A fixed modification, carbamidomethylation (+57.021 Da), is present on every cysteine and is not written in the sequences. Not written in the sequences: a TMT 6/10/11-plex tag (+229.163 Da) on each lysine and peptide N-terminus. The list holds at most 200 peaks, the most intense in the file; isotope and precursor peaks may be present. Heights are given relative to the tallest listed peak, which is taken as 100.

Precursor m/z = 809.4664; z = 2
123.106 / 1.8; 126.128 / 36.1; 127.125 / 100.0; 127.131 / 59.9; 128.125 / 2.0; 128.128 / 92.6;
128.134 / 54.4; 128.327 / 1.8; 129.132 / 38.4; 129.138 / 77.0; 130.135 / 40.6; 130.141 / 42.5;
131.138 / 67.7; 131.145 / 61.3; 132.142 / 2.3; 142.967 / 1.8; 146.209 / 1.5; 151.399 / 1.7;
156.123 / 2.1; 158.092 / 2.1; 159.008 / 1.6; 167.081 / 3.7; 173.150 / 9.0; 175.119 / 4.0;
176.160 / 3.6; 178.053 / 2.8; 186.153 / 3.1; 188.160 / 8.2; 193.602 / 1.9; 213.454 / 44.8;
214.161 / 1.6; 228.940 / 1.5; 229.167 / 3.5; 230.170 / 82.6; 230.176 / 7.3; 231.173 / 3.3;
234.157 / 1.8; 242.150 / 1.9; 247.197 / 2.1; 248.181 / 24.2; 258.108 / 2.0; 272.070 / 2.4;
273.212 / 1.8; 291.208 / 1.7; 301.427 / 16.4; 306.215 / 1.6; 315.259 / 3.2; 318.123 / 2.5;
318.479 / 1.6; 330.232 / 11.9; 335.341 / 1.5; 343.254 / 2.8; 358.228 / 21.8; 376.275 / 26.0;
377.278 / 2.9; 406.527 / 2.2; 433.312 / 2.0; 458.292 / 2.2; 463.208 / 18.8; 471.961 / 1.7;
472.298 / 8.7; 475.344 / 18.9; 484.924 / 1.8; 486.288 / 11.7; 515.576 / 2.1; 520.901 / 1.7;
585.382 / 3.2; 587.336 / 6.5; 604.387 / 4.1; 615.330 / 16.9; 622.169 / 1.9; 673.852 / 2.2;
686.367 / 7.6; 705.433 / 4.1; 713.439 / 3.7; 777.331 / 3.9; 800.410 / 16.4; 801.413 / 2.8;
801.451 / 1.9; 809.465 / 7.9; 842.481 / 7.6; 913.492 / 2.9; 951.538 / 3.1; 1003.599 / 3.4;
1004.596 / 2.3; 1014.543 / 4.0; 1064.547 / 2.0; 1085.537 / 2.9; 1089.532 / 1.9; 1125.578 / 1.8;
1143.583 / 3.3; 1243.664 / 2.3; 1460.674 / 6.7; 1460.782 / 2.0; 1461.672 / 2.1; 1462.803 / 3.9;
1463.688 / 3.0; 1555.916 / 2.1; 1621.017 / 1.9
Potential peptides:
1. QQEANLTEVK, probability 0.99
PTMs: only the fixed ones; Chemical formula: C64[13C]8H122N16[15N]2O23; Matched intensity: 78%; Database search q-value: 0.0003; Protein: RIB43A-like with coiled-coils protein 1 (Ribc1, Q9D0B8); Protein positions: 236-245; Species: Mus musculus; Neutral mass: 1616.918 Da
Marked peaks:
| m/z | ion |
|---|---|
| 126.128 | reporter ion |
| 127.125 | reporter ion |
| 127.131 | reporter ion |
| 128.125 | reporter ion |
| 128.128 | reporter ion |
| 128.134 | reporter ion |
| 129.132 | reporter ion |
| 129.138 | reporter ion |
| 130.135 | reporter ion |
| 130.141 | reporter ion |
| 131.138 | reporter ion |
| 131.145 | reporter ion |
| 132.142 | reporter ion M+1 |
| 230.170 | cleaved tag |
| 231.173 | cleaved tag M+1 |
| 330.232 | a1 |
| 358.228 | b1 |
| 376.275 | y1 |
| 377.278 | y1 M+1 |
| 458.292 | a2 |
| 475.344 | y2 |
| 486.288 | b2 |
| 587.336 | a3 |
| 604.387 | y3 |
| 615.330 | b3 |
| 686.367 | b4 |
| 705.433 | y4 |
| 800.410 | b5 |
| 801.413 | b5 M+1 |
| 809.465 | parent 2+ |
| 913.492 | b6 |
| 1003.599 | y7 |
| 1004.596 | y7 M+1 |
| 1014.543 | b7 |
| 1125.578 | b8-H2O |
| 1143.583 | b8 |
| 1243.664 | y9-NH3 |
Probable second peptide in the scan: LELQEAQDQCR (2+, m/z 809.91): y1 175.119, y3 463.208, b2 472.298, b3 585.382, b4 713.439, y6 777.331, b5 842.481

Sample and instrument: The sample comes from Mus musculus. For digestion, trypsin was used. Instrument = Q Exactive HF; fragmentation = HCD.